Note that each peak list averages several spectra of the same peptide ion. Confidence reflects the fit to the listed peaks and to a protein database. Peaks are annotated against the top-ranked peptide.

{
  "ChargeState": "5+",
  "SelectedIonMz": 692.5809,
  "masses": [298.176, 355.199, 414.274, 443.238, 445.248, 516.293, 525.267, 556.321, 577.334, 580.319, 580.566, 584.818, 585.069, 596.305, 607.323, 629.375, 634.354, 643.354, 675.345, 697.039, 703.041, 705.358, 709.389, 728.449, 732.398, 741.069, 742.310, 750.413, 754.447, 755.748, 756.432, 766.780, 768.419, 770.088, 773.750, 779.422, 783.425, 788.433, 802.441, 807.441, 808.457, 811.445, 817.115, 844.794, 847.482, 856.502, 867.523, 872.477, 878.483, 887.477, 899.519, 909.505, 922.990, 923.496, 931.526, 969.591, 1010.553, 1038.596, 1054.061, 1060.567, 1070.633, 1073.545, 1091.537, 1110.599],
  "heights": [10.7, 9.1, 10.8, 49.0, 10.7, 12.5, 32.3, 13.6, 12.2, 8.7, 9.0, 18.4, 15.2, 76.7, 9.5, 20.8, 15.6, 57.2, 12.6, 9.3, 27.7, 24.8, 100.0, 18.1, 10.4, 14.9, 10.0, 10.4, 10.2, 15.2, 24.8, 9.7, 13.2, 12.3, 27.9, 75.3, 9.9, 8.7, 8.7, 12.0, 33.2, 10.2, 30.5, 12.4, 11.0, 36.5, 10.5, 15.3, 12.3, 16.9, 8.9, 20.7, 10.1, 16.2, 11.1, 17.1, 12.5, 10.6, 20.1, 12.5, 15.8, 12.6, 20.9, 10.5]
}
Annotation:
- 709.39: y7
- 596.31: y6
- 779.42: b23^3
- 808.46: y8
- 525.27: y5
- 817.12: b24^3
- 909.51: y9
- 755.75: b22^3
- 1010.55: y10
- 414.27: int LAKT
- 355.20: y7^2
Candidate sequences:
1) TKPHVNVGTIGHVDHGKTTLTAAITTVLAKTYGG, 0.60

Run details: Taxonomy: Escherichia coli. The data were collected using HCD fragmentation.